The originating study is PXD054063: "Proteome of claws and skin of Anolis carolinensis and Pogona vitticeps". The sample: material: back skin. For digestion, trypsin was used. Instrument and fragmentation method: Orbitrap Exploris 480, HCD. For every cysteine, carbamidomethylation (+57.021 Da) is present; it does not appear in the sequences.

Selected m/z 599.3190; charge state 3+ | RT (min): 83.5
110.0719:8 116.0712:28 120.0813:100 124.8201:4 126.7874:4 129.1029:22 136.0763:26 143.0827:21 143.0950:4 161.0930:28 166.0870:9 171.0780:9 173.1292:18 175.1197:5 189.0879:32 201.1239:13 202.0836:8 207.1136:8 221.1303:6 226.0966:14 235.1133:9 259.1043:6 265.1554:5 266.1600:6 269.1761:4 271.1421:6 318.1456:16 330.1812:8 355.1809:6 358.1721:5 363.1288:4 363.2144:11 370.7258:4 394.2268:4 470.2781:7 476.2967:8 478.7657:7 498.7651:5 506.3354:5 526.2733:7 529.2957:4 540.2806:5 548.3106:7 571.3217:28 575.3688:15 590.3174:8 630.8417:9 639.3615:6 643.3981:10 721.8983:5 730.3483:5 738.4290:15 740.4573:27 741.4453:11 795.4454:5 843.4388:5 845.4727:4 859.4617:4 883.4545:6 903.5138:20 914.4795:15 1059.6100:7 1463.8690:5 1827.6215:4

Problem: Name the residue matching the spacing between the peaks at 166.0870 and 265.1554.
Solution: The spacing comes out at 99.0684. That corresponds to valine (V), residue mass 99.0684.

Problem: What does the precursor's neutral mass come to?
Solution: 1794.935 Da [(m/z − 1.00728) × 3].

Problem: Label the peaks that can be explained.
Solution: 110.07 (Imm-H); 120.08 (Imm-F); 136.08 (Imm-Y); 161.09 (a2); 166.09 (y1); 171.08 (b2-H2O); 173.13 (internal SL-CO); 189.09 (b2); 201.12 (internal SL); 202.08 (internal SN); 259.10 (internal SNG); 265.16 (y2); 266.16 (internal HK); 271.14 (internal NGV); 318.15 (b3-H2O); 358.17 (internal SNGV); 363.21 (internal PHK); 370.73 (y6(2+)); 476.30 (internal PHKL); 506.34 (y4); 575.37 (internal PHKLV); 630.84 (y11(2+)); 643.40 (y5); 721.90 (y13-H2O(2+)); 740.46 (y6); 903.51 (y7); 1059.61 (y9)

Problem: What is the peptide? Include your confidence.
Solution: STFSLSNGVYPHKLVF
Assignment confidence: 99%